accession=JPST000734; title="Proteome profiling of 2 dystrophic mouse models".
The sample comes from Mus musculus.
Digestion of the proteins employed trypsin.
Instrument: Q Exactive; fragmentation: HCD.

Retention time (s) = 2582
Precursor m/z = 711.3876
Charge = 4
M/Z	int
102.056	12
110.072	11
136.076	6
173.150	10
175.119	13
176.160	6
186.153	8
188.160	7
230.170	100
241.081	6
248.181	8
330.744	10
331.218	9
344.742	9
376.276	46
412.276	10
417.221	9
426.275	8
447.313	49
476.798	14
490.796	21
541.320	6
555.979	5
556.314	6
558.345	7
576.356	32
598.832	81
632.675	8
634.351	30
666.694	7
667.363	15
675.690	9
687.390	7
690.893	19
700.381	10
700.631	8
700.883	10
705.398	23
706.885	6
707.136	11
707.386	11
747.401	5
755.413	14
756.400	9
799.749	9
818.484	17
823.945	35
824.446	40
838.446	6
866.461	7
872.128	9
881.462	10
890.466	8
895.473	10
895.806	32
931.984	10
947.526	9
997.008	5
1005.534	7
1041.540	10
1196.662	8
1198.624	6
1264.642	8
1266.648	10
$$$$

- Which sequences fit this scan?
  [TMT6plex]-TK[TMT6plex]YETDAIQ[Deamidated]RTEELEEAK[TMT6plex]
P(correct): 0.99

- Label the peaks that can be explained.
  230.170 whole tag, 598.832 b_6(2+), 447.313 y_2, 376.276 y_1, 824.446 y_12(2+) 13C, 823.945 y_12(2+), 576.356 y_3, 634.351 b_7(2+), 705.398 y_4, 490.796 b_4(2+), 690.893 b_8(2+), 818.484 y_5, 667.363 y_9(2+), 755.413 b_9(2+), 102.056 imm(E), 707.386 precursor-NH3(4+) 13C, 707.136 precursor-NH3(4+), 931.984 y_14(2+), 881.462 y_13(2+), 344.742 b_2(2+), 675.690 b_13(3+), 756.400 b_15(3+), 947.526 y_6, 331.218 b_1, 426.275 b_3(2+), 1196.662 b_6, 632.675 b_12(3+), 687.390 y_4-H2O, 558.345 y_3-H2O, 136.076 imm(Y), 556.314 b_10(3+) 13C, 706.885 precursor-H2O(4+), 1198.624 b_16(2+), 541.320 b_5(2+), 555.979 b_10(3+)

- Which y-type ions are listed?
  y1, y2, y3, y4, y5, y6, y9, y12, y13 and y14.

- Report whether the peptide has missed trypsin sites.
  2 left uncut: after K2 and R10.

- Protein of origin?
  Myosin-2 (Myh2, G3UW82), residues 1380 to 1397 (shared; other genes: 7).